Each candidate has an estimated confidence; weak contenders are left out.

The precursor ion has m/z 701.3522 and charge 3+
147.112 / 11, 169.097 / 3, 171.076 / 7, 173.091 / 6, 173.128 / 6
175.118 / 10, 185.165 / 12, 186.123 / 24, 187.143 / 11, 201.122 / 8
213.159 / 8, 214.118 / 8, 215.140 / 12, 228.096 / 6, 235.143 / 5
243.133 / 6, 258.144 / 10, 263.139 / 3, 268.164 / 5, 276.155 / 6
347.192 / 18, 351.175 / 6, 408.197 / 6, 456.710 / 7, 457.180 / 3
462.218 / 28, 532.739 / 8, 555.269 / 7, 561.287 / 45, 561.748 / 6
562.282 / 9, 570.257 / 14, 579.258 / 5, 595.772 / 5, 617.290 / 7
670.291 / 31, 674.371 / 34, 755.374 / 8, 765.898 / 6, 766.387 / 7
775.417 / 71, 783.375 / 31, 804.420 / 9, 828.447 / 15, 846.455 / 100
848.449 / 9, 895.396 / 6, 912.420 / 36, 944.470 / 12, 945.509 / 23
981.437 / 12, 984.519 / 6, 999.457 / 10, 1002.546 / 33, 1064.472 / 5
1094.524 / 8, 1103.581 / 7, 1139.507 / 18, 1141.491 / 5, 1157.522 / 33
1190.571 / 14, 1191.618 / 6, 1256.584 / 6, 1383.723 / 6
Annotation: 147.112: y1 +K; 276.155: y2 +E; 347.192: y3 +A; 462.218: y4 +D; 561.287: y5 +V; 674.371: y6 +I; 775.417: y7 +T; 846.455: y8 +A; 945.509: y9 +V; 1002.546: y10 +G; 1103.581: y11 +T; 214.118: b2 +VN; 351.175: b3 +H; 408.197: b4 +G; 555.269: b5 +F; 670.291: b6 +D; 783.375: b7 +I; 912.420: b8 +E; 456.710: b8^2; 999.457: b9 +S; 1157.522: b11 +TG; 579.258: b11^2; 1256.584: b12 +V; 258.144: y2-H2O; 828.447: y8-H2O; 895.396: b8-NH3; 981.437: b9-H2O; 1139.507: b11-H2O; 570.257: b11-H2O^2; 186.123: a2; 173.091: AT internal; 185.165: IV-CO internal; 187.143: TI-CO internal; 213.159: IV internal; 215.140: TI internal; 243.133: IE internal; 457.180: HGFD internal
Leading candidate: VNHGFDIESTGVATIVDAEK (0.99)
Modified residues: none | Calculated mass: 2101.0328 Da | Mass error: +1.0 ppm | Intensity explained: 79% | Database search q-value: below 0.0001 | Species: Nasonia vitripennis

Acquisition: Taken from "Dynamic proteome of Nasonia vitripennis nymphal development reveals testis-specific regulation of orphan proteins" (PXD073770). The material is from Nasonia vitripennis. Digestion was done with trypsin. Spectra were acquired on Q Exactive HF.